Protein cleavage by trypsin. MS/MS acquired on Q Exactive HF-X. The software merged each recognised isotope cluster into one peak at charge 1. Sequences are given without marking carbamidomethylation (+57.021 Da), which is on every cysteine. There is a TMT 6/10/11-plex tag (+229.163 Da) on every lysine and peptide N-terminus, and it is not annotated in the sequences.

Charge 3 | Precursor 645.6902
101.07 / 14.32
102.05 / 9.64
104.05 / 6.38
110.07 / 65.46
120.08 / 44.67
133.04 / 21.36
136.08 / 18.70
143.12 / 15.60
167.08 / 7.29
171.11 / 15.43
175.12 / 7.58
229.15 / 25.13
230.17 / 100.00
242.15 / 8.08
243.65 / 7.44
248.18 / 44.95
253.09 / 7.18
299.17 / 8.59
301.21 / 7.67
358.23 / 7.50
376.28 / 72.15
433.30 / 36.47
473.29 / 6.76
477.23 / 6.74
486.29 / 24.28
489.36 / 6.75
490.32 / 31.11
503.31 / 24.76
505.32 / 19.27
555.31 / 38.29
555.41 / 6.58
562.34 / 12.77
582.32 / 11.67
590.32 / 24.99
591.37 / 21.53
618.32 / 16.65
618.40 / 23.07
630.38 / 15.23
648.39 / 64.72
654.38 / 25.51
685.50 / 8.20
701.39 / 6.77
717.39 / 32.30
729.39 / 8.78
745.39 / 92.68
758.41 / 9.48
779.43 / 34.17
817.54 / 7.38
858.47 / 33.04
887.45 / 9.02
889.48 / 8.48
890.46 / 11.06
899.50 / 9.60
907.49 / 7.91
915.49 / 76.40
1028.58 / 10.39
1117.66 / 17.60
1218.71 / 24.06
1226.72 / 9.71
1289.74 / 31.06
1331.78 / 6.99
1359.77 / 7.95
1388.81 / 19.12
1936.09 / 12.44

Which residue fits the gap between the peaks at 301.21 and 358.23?
Delta = 57.02; match: glycine (G) (residue mass 57.02).

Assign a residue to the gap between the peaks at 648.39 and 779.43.
A gap of 131.04 fits methionine (M), residue mass 131.04.

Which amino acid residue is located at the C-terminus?
Lysine (K)

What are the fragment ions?
376.28 -> y1 +K, 490.32 -> y2 +N, 591.37 -> y3 +T, 648.39 -> y4 +G, 779.43 -> y5 +M, 907.49 -> y6 +Q, 1289.74 -> y10, 301.21 -> b1 +A, 358.23 -> b2 +G, 486.29 -> b3 +Q, 745.39 -> b5 +CV, 858.47 -> b6 +I, 915.49 -> b7 +G, 1028.58 -> b8 +L, 473.29 -> y2-NH3, 630.38 -> y4-H2O, 889.48 -> y6-H2O, 890.46 -> y6-NH3, 717.39 -> a5, 299.17 -> internal-GLQ, 101.07 -> immonium Q, 104.05 -> immonium M, 133.04 -> immonium C(cam), 230.17 -> intact tag

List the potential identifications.
AGQCVIGLQMGTNK
Certainty: 0.99
Other possibilities: none close

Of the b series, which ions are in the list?
b1, b2, b3, b5, b6, b7 and b8.

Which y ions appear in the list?
y1, y2, y3, y4, y5, y6 and y10.

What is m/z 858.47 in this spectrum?
m/z 858.47, ion b6, the first 6 residues (AGQCVI), charge 1+.